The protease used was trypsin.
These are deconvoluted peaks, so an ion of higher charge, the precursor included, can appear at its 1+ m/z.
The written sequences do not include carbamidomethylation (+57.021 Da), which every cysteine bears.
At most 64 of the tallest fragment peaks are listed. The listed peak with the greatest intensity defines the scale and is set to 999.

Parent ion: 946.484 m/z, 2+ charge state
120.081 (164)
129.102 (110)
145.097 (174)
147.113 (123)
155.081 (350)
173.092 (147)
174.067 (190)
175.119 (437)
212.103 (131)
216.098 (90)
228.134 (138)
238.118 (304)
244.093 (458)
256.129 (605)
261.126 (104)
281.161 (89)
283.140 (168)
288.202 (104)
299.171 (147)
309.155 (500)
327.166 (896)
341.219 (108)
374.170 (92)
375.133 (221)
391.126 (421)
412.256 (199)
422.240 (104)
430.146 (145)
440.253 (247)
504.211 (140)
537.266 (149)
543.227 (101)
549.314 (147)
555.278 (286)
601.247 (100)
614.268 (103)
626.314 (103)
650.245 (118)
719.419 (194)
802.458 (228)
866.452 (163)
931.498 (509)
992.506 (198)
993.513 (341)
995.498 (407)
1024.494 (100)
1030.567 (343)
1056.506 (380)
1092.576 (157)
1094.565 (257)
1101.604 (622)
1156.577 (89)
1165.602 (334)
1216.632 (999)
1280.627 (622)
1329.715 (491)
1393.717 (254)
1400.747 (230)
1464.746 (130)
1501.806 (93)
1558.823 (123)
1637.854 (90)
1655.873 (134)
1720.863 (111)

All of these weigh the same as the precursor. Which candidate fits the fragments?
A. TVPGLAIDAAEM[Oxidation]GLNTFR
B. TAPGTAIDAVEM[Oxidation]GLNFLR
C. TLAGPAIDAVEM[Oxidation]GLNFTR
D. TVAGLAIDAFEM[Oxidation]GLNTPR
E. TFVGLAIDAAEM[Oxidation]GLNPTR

The answer is TAPGTAIDAVEM[Oxidation]GLNFLR, option B.

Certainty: secure
Labelled peaks: imm. F 120.081, a2 145.097, b2-H2O 155.081, b2 173.092, y1 175.119, PGT-H2O internal 238.118, PGT internal 256.129, y2 288.202, a4 299.171, b4-H2O 309.155, b4 327.166, PGTAI internal 440.253, y4 549.314, PGTAID internal 555.278, y6 719.419, y7-CH4SO 802.458, y7 866.452, y8-CH4SO 931.498, y8 995.498, y9-CH4SO 1030.567, y9 1094.565, y10-CH4SO 1101.604, y10 1165.602, y11-CH4SO 1216.632, y11 1280.627, y12-CH4SO 1329.715, y12 1393.717, y13-CH4SO 1400.747, y13 1464.746, y14-CH4SO 1501.806, y15-CH4SO 1558.823, y16-CH4SO 1655.873